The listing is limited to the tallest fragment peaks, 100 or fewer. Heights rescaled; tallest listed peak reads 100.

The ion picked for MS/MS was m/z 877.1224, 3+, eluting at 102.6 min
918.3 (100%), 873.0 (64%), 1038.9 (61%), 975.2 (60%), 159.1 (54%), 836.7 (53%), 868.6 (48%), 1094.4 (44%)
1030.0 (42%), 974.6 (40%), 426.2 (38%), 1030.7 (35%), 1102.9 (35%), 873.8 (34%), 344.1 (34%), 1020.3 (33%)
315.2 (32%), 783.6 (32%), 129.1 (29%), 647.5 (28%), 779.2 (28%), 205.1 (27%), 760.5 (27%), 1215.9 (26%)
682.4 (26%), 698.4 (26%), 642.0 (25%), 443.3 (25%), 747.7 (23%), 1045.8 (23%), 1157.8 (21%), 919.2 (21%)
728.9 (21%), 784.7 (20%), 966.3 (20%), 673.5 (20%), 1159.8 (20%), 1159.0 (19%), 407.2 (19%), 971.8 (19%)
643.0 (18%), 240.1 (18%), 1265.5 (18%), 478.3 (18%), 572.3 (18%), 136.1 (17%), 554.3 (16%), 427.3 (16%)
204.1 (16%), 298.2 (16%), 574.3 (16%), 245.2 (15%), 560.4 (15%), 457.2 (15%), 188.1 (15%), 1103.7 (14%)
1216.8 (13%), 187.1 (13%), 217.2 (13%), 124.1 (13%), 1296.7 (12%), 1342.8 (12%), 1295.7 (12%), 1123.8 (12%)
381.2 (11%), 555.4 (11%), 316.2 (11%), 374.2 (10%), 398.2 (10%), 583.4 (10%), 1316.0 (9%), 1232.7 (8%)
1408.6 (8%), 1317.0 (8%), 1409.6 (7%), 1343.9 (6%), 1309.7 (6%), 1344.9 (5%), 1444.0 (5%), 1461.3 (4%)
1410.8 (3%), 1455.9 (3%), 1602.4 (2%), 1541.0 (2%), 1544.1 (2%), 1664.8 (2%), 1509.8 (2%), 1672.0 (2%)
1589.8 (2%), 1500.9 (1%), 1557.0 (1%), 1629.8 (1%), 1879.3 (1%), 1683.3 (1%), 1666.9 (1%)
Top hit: (-17.03)-QQWQQLYDTLNAWKQNLNKVK, 99%
Modified residues: cyclisation to pyroglutamate on the N-terminus | Elemental formula: C120H181N33O34 | Precursor error: +0.2 ppm | Matched intensity: 35% | Cleavages seen: 12 of 20 | Protein match: Eukaryotic translation initiation factor 3 subunit M (EIF3M, Q7L2H7) | Measured neutral mass: 2628.345 Da
Assignments: 129.1 (y1-H2O), 136.1 (imm. Y), 159.1 (imm. W), 240.1 (b2), 374.2 (y3), 398.2 (a3 or b6^2), 426.2 (b3), 554.3 (b4), 583.4 (y5-H2O), 682.4 (b5), 698.4 (y6-NH3), 728.9 (y12^2), 779.2 (y13^2), 836.7 (y14^2), 918.3 (y15^2), 971.8 (y8), 974.6 (y16^2), 1038.9 (y17^2), 1102.9 (y18^2), 1157.8 (y9), 1342.8 (y11), 1343.9 (y11 M+1), 1455.9 (y12), 1557.0 (y13), 1672.0 (y14)

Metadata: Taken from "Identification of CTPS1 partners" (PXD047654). Sample source (organism): Homo sapiens. Recorded for this sample: strain: HEK293T; material: cells; extract: GFP-Trap immunoprecipitate, on-bead tryptic digest. The digestion used trypsin. How were the spectra acquired? On Orbitrap Fusion, using HCD. Fragments were measured at unit resolution, so match them within 0.5 m/z.